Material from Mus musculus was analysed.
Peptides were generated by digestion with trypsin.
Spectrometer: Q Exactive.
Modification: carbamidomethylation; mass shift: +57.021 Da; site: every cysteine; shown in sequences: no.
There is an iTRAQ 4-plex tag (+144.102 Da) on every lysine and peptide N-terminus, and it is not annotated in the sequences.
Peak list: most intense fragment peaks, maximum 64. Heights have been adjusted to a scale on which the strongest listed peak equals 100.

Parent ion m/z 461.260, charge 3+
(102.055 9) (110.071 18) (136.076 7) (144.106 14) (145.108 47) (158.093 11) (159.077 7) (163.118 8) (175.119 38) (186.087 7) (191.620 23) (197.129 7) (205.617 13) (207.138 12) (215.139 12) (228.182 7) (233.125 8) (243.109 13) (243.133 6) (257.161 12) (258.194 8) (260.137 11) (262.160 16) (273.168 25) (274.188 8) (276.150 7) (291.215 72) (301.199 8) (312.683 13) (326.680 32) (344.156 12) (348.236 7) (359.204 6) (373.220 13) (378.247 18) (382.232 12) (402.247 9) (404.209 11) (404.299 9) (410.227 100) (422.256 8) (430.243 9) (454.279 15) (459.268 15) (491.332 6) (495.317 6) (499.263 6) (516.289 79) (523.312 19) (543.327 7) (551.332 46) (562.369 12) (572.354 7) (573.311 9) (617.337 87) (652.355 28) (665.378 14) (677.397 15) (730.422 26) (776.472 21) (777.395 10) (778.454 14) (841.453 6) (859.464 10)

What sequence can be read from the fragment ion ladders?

Precursor m/z = 461.260, charge = 3+, neutral mass = 1380.758 Da.

Series: y; read from: C-terminus; start: water plus a proton (19.018):
y1 175.119: +156.101 = R
y2 274.188: +99.069 = V
y3 402.247: +128.059 = Q
y4 459.268: +57.021 = G
y5 516.289: +57.021 = G
y6 617.337: +101.048 = T
y7 730.422: +113.085 = L/I
y8 859.464: +129.042 = E
MH+ minus the last y ion: 522.30 = a gap, left open

b ladder (N-terminus first), start = proton (1.007):
b1 273.168: +272.161 = Q with the terminal +144.10
b2 410.227: +137.059 = H
b3 523.312: +113.085 = L/I
b4 652.355: +129.043 = E

The peptide matched here is QHLEITGGQVR; its mass is calculated as 1380.760 Da. The mass differences alone cannot distinguish L from I.

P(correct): 99%
Fragment annotation:
| m/z | ion |
|---|---|
| 175.119 | y1 +R |
| 274.188 | y2 +V |
| 402.247 | y3 +Q |
| 459.268 | y4 +G |
| 516.289 | y5 +G |
| 617.337 | y6 +T |
| 730.422 | y7 +I |
| 859.464 | y8 +E |
| 273.168 | b1 +Q |
| 410.227 | b2 +H |
| 205.617 | b2(2+) |
| 523.312 | b3 +L |
| 262.160 | b3(2+) |
| 652.355 | b4 +E |
| 326.680 | b4(2+) |
| 158.093 | y1-NH3 |
| 257.161 | y2-NH3 |
| 499.263 | y5-NH3 |
| 841.453 | y8-H2O |
| 382.232 | a2 |
| 495.317 | a3 |
| 159.077 | int(TG) |
| 186.087 | int(GQ) |
| 197.129 | int(IT-H2O) |
| 215.139 | int(IT) |
| 243.109 | int(GGQ) |
| 243.133 | int(LE) |
| 344.156 | int(TGGQ) |
| 102.055 | imm. E |
| 110.071 | imm. H |
| 145.108 | intact tag |